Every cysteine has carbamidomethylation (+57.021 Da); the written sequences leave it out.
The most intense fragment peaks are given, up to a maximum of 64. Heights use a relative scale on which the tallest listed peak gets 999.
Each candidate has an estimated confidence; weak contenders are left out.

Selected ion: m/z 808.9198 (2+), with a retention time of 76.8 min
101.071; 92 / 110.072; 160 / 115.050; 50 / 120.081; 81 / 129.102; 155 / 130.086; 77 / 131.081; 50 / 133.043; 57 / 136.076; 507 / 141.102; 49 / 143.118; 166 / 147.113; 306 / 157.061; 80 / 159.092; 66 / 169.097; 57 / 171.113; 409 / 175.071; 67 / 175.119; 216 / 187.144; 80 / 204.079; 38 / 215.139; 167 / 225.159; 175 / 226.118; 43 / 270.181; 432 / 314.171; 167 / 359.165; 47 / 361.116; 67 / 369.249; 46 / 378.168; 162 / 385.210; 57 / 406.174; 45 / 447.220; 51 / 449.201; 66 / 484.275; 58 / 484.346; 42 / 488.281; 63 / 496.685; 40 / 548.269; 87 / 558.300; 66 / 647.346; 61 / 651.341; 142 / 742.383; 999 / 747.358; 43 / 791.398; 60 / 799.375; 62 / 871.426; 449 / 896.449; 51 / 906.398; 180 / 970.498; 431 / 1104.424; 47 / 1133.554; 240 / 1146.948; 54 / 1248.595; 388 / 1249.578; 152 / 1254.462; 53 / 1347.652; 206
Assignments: [(175.119, "y1 +R"), (558.300, "y5"), (742.383, "y7 +PS"), (871.426, "y8 +E"), (970.498, "y9 +V"), (1133.554, "y10 +Y"), (1248.595, "y11 +D"), (1347.652, "y12 +V"), (171.113, "b2 +VA"), (270.181, "b3 +V"), (369.249, "b4 +V"), (484.275, "b5 +D"), (647.346, "b6 +Y"), (143.118, "a2"), (226.118, "internal PQ"), (314.171, "internal VVD"), (378.168, "internal VDY"), (385.210, "internal AVVD"), (101.071, "immonium Q"), (136.076, "immonium Y")]
Interpretation: VAVVDYVEPSPQGTR
Certainty: near certain
Modifications: none | Elemental formula: C71H113N19O24 | Theoretical neutral mass: 1615.8206 Da | Error: +2.8 ppm | Matched intensity: 63% | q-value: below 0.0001 | Protein match: Thioredoxin reductase 2, mitochondrial (TXNRD2, Q9NNW7) | Species: Homo sapiens

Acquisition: The sample is from Homo sapiens. Sample conditions: material: tumor tissue; clinical group: adamantinomatous craniopharyngioma. The digestion used trypsin. These are HCD spectra acquired on Q Exactive Plus.